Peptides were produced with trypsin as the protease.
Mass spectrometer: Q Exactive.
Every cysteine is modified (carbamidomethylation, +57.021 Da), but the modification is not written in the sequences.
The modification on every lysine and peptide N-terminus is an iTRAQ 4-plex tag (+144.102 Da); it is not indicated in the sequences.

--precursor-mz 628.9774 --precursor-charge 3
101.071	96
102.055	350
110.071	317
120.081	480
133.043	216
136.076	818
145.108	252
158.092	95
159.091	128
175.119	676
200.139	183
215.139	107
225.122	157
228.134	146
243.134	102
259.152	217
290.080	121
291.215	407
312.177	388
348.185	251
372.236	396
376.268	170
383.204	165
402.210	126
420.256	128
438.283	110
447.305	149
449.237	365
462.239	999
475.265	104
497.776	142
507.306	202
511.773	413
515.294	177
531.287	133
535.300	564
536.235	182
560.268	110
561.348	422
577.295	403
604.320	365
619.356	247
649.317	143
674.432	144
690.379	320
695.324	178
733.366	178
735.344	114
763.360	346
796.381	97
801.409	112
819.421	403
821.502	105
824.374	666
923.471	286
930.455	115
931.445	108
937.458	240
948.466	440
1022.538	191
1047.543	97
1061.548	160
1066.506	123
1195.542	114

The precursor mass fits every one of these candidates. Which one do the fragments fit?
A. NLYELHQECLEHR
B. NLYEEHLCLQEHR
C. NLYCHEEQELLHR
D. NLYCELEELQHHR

Candidate D.

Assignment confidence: 99%
Peaks accounted for: 101.071 imm Q, 102.055 imm E, 110.071 imm H, 133.043 imm C(cam), 136.076 imm Y, 145.108 intact tag, 158.092 y1-NH3+, 175.119 y1+, 215.139 internal-EL-CO, 225.122 y3++, 243.134 internal-EL, 259.152 b1+, 290.080 internal-CE, 312.177 y2+, 372.236 b2+, 449.237 y3+, 507.306 a3+, 535.300 b3+, 560.268 y4-NH3+, 577.295 y4+, 690.379 y5+, 695.324 b4+, 796.381 a5+, 801.409 y6-H2O+, 819.421 y6+, 824.374 b5+, 930.455 y7-H2O+, 931.445 y7-NH3+, 937.458 b6+, 948.466 y7+, 1061.548 y8+, 1066.506 b7+, 1195.542 b8+